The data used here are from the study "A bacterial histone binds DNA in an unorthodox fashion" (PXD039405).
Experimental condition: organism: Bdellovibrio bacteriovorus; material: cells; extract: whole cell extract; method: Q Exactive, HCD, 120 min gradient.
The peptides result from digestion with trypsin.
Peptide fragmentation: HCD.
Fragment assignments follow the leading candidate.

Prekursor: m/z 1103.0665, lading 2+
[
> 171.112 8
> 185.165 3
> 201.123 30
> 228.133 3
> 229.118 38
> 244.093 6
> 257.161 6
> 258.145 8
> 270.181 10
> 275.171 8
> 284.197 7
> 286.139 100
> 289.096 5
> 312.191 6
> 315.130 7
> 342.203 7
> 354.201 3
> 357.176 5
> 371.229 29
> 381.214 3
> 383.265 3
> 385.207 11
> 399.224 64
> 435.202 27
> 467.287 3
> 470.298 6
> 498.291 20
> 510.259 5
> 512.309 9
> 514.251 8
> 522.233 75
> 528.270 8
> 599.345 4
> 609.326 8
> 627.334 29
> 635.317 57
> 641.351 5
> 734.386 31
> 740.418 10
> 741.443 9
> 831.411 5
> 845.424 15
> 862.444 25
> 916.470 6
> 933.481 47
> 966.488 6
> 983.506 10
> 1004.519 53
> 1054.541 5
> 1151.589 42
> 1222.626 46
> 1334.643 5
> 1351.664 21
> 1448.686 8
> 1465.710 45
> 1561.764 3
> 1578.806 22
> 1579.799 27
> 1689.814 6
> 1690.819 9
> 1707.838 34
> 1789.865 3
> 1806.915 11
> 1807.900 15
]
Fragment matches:
| m/z | ion |
|---|---|
| 275.171 | y(2) +QK |
| 435.202 | y(3) +C[+57.0215] |
| 522.233 | y(4) +S |
| 635.317 | y(5) +L |
| 734.386 | y(6) +V |
| 862.444 | y(7) +Q |
| 933.481 | y(8) +A |
| 1004.519 | y(9) +A |
| 1151.589 | y(10) +F |
| 1222.626 | y(11) +A |
| 1351.664 | y(12) +E |
| 1465.710 | y(13) +N |
| 1578.806 | y(14) +L |
| 1707.838 | y(15) +E |
| 1806.915 | y(16) +V |
| 229.118 | b(2) +DI |
| 286.139 | b(3) +G |
| 399.224 | b(4) +L |
| 498.291 | b(5) +V |
| 627.334 | b(6) +E |
| 740.418 | b(7) +L |
| 983.506 | b(9) +NE |
| 1054.541 | b(10) +A |
| 257.161 | y(2)-H2O |
| 845.424 | y(7)-NH3 |
| 1334.643 | y(12)-NH3 |
| 1448.686 | y(13)-NH3 |
| 1561.764 | y(14)-NH3 |
| 1689.814 | y(15)-H2O |
| 1690.819 | y(15)-NH3 |
| 1789.865 | y(16)-NH3 |
| 381.214 | b(4)-H2O |
| 609.326 | b(6)-H2O |
| 201.123 | a(2) |
| 258.145 | a(3) |
| 371.229 | a(4) |
| 470.298 | a(5) |
| 171.112 | int IG |
| 228.133 | int LN |
| 244.093 | int NE |
| 270.181 | int GLV |
| 284.197 | int IGL |
| 289.096 | int C[+57.0215]Q |
| 315.130 | int NEA |
| 342.203 | int LVE |
| 357.176 | int ELN |
| 383.265 | int IGLV |
| 1579.799 | y(14) iso1 |
Rank 1: DIGLVELNEAFAAQVLSC[+57.0215]QK (99%)
Mods: carbamidomethylation on C18; Precursor mass error: +1.7 ppm; Matched intensity: 91%; Backbone bonds with an ion: 17 of 19; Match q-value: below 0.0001; Protein: Acetyl-CoA acyltransferase (B9G79_09880, A0A1Z3N8S5); Position in protein: 346-365; Order not fixed by the main ion series: D1-I2, Q19-K20